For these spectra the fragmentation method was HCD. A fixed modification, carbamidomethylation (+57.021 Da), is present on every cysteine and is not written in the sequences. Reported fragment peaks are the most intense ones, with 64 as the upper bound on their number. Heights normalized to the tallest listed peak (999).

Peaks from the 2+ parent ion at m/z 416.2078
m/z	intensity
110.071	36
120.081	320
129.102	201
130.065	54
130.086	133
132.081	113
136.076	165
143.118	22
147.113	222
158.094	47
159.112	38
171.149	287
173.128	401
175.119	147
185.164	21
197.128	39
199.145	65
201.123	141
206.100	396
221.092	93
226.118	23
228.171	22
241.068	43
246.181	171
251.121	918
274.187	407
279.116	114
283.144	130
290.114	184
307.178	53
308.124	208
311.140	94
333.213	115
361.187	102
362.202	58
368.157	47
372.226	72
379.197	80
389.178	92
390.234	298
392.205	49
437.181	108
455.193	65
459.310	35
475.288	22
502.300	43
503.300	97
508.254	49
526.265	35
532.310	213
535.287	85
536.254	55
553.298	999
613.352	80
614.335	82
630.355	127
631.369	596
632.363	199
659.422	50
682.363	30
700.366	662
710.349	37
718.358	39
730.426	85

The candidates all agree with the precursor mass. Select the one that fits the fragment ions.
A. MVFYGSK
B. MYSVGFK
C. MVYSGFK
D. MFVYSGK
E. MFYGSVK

Result: E, MFYGSVK. Matching b and y ions: 2 for A, 2 for B, 2 for C, 4 for D and 7 for E.

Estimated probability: 99%
Fragment annotation: {"553.298": "y5", "251.121": "a2", "700.366": "y6", "120.081": "Imm-F", "390.234": "y4", "147.113": "y1", "308.124": "internal YGS", "129.102": "y1-H2O", "290.114": "internal YGS-H2O", "246.181": "y2", "136.076": "Imm-Y", "130.086": "y1-NH3", "283.144": "internal FY-CO", "333.213": "y3", "279.116": "b2", "311.140": "internal FY", "221.092": "internal YG", "535.287": "y5-H2O", "372.226": "y4-H2O", "455.193": "internal FYGS", "368.157": "internal FYG", "682.363": "y6-H2O", "228.171": "y2-H2O"}